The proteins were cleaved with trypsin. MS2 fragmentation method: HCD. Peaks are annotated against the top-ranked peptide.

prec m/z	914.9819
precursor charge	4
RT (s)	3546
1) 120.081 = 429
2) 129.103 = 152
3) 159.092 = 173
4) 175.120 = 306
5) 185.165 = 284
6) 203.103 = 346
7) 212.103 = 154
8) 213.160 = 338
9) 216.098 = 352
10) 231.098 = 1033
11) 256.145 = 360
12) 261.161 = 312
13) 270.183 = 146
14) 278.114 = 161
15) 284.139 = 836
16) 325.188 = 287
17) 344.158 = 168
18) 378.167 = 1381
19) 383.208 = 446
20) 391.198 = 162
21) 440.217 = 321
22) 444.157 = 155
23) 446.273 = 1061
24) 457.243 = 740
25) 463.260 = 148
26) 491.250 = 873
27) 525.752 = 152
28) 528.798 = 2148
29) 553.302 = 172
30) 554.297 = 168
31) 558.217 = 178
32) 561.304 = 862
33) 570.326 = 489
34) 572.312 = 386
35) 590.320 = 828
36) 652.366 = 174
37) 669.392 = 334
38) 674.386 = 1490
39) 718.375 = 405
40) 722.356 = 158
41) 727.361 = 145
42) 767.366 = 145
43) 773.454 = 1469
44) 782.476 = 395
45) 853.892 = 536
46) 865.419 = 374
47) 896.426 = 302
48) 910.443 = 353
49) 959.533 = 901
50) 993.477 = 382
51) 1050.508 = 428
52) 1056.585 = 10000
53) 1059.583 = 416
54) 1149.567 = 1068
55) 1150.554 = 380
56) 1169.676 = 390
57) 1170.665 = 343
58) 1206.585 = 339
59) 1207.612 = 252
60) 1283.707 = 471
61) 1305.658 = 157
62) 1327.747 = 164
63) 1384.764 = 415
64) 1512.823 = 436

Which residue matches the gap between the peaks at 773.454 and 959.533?
The difference is 186.079, which corresponds to tryptophan (W), residue mass 186.079.

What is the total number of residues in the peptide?
It contains 34 residues.

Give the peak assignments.
175.120 y1 | 446.273 y4 | 561.304 y5 | 674.386 y6 | 773.454 y7 | 959.533 y8 | 1056.585 y9 | 528.798 y9++ | 1169.676 y10 | 1283.707 y11 | 1384.764 y12 | 1512.823 y14 | 231.098 b2 | 378.167 b3 | 491.250 b4 | 590.320 b5 | 718.375 b6 | 865.419 b7 | 993.477 b8 | 1050.508 b9 | 1149.567 b10 | 1206.585 b11 | 1305.658 b12 | 572.312 b5-H2O | 203.103 a2 | 463.260 a4 | 185.165 LV-CO internal | 213.160 LV internal | 216.098 TN internal | 256.145 PW-CO internal | 261.161 FL internal | 270.183 VLG internal | 284.139 PW internal | 325.188 NIP internal | 344.158 GATN internal | 383.208 PWV internal | 120.081 imm. F | 159.092 imm. W

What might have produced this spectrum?
TEFLVQM[Oxidation]QGVGVDNDGILVLGATNIPWVLDSAIR (firm)

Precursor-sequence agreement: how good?
A theoretical m/z of 914.9803 puts the error at +1.8 ppm.

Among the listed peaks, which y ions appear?
y1, y4, y5, y6, y7, y8, y9, y10, y11, y12 and y14.

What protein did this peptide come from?
Vacuolar protein sorting-associated protein 4B (VPS4B, O75351), residues 256 to 289.

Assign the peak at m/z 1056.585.
m/z 1056.585, ion y9, the last 9 residues (PWVLDSAIR), charge 1+.